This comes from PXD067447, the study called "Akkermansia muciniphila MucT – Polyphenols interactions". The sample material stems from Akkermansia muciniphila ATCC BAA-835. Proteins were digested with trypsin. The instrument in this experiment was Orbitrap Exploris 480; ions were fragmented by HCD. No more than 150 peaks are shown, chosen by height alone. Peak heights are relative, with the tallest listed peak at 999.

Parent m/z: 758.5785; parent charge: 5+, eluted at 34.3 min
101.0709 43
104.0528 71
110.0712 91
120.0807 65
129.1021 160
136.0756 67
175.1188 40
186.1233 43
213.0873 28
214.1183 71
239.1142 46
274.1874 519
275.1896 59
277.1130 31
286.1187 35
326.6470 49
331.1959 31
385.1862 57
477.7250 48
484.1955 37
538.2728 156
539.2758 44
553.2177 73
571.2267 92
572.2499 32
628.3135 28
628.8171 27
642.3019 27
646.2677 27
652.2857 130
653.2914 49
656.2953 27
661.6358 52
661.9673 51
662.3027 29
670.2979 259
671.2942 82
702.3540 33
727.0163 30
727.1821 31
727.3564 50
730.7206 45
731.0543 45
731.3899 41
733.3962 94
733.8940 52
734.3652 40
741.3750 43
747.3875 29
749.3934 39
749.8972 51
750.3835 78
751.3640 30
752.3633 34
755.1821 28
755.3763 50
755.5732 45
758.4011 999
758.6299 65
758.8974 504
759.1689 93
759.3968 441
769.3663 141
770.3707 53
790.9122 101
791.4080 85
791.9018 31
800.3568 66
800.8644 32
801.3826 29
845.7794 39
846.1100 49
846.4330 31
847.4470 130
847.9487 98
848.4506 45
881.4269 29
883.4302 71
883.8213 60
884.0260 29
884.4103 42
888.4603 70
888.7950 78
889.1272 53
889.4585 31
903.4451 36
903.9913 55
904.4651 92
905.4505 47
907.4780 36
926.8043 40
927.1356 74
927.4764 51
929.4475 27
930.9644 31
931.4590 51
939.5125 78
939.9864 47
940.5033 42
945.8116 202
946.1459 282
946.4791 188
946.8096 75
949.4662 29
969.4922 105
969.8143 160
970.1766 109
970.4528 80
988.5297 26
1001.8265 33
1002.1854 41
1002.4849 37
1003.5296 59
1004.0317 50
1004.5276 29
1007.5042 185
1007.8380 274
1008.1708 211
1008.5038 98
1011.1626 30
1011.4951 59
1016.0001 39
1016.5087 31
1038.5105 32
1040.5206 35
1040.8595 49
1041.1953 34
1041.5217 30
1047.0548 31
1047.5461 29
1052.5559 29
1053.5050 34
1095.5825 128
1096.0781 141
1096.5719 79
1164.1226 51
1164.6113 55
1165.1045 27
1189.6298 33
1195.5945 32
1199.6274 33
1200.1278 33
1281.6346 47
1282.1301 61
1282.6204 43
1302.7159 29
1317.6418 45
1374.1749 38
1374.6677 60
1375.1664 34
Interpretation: HTC(+71.04)ASVVNAGDGAHAHPSQALLDSFTIREVFPDVR (0.70)
Peak assignments:
* 274.1874 = y2
* 946.1459 = y26³⁺ M+1
* 1007.8380 = y28³⁺ M+1
* 670.2979 = b6
* 1008.1708 = y28³⁺ M+2
* 945.8116 = y26³⁺
* 946.4791 = y26³⁺ M+2
* 1007.5042 = y28³⁺
* 1096.0781 = y19²⁺ M+1
* 769.3663 = b7
* 652.2857 = b6-H2O
* 847.4470 = y14²⁺
* 1095.5825 = y19²⁺
* 969.4922 = y27³⁺
* 790.9122 = y13²⁺
* 847.9487 = y14²⁺ M+1
* 1008.5038 = y28³⁺ M+3
* 733.3962 = y12²⁺
* 571.2267 = b5
* 110.0712 = immonium H
* 791.4080 = y13²⁺ M+1
* 1096.5719 = y19²⁺ M+2
* 888.7950 = y24³⁺ M+1
* 939.5125 = y16²⁺
* 946.8096 = y26³⁺ M+3
* 927.1356 = y25³⁺ M+1
* 553.2177 = b5-H2O
* 214.1183 = internal-VN
* 888.4603 = y24³⁺
* 800.3568 = b16²⁺
* 120.0807 = immonium F
* 275.1896 = y2 M+1
* 1003.5296 = y17²⁺
* 385.1862 = b7²⁺
* 903.9913 = y15²⁺
* 889.1272 = y24³⁺ M+2
* 770.3707 = b7 M+1
* 661.6358 = b20³⁺
* 733.8940 = y12²⁺ M+1
* 927.4764 = y25³⁺ M+2
* 661.9673 = b20³⁺ M+1
* 1164.1226 = y20²⁺
* 1004.0317 = y17²⁺ M+1
* 653.2914 = b6-H2O M+1
* 1040.8595 = y29³⁺ M+1
* 326.6470 = b6-H2O²⁺
* 846.1100 = y22³⁺ M+1
* 477.7250 = b9²⁺
* 239.1142 = b2
* 731.0543 = y19³⁺ M+1
* 730.7206 = y19³⁺
* 848.4506 = y14²⁺ M+2
* 741.3750 = a7
* 101.0709 = immonium Q
* 186.1233 = internal-VN-CO
* 731.3899 = y19³⁺ M+2
* 175.1188 = y1
* 926.8043 = y25³⁺
* 845.7794 = y22³⁺
* 484.1955 = b4
* 286.1187 = b5²⁺
* 1040.5206 = y29³⁺
* 1041.1953 = y29³⁺ M+2
* 1200.1278 = y21²⁺ M+1
* 1199.6274 = y21²⁺
* 800.8644 = b16²⁺ M+1
* 277.1130 = b5-H2O²⁺
* 889.4585 = y24³⁺ M+3
* 1047.0548 = y18²⁺
* 751.3640 = b7-H2O
* 1041.5217 = y29³⁺ M+3
* 1004.5276 = y17²⁺ M+2
* 662.3027 = b20³⁺ M+2
* 213.0873 = internal-PD
* 642.3019 = a6